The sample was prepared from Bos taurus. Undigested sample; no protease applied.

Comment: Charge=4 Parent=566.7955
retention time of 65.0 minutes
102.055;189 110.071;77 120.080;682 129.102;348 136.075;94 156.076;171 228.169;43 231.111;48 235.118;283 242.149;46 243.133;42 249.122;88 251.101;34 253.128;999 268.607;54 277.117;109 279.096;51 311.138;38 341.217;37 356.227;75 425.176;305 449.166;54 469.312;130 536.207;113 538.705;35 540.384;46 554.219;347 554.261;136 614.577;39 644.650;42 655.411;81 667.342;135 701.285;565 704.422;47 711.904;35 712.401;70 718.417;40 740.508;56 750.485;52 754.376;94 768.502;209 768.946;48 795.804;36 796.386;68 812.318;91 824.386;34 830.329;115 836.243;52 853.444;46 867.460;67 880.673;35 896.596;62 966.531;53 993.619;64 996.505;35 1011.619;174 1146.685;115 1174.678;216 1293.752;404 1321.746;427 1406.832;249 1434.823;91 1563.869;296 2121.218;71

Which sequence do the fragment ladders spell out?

The precursor at m/z 566.7955, charge 4+, has a neutral mass of 2263.153 Da.

The y-ion series, read from the C-terminus, with a start of 19.018 (water plus a proton):
y1 156.076: +137.058 = H
y2 253.128: +97.052 = P
y4 425.176: +172.048 = a mass that would fit D + G
y5 554.219: +129.043 = E
y6 701.285: +147.066 = F
y7 830.329: +129.044 = E
Between the last y ion and the whole peptide (MH+): 1433.83 = an unassigned stretch

b fragments, read from the N-terminus, starting with one proton (1.007):
b2 228.169: +227.162 = a mass that would fit K + V
b3 356.227: +128.058 = Q
b4 469.312: +113.085 = L/I
b? 655.411: +186.099 = a mass that would fit W, or S + V
b? 768.502: +113.091 = L/I
b? 896.596: +128.094 = K
b? 1011.619: +115.023 = D
b? 1174.678: +163.059 = Y
b? 1321.746: +147.068 = F
b? 1434.823: +113.077 = L/I
b? 1563.869: +129.046 = E

The steps fix [227.162 Da]QL[186.099 Da]LKDYFLEFE[172.048 Da]PH, where a mass stands for residues that they leave open. Any L could be I.

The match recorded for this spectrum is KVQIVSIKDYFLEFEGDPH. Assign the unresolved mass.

- KV: calculated 227.163, observed 227.162
- VS: calculated 186.100, observed 186.099
- GD: calculated 172.048, observed 172.048
Total: 2263.152 Da calculated, 2263.153 Da from the precursor.

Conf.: 99%
Interpreted peaks:
253.128,y(2)
120.080,imm. F
701.285,y(6)
1321.746,b(11)
1293.752,a(11)
554.219,y(5)
425.176,y(4)
1563.869,b(13)
235.118,y(2)-H2O
1406.832,a(12)
1174.678,b(10)
768.502,b(7)
102.055,imm. E
1011.619,b(9)
156.076,y(1)
554.261,int. KDYF
469.312,b(4)
1146.685,a(10)
830.329,y(7)
536.207,y(5)-H2O
277.117,int. EF
136.075,imm. Y
812.318,y(7)-H2O
1434.823,b(12)
249.122,int. EF-CO
655.411,b(6)
110.071,imm. H
356.227,b(3)
896.596,b(8)
449.166,int. FEGD
268.607,y(5)-H2O++
750.485,b(7)-H2O
279.096,int. DY
242.149,int. QI
228.169,b(2)
243.133,int. LE
311.138,int. YF
341.217,int. VQI
251.101,int. DY-CO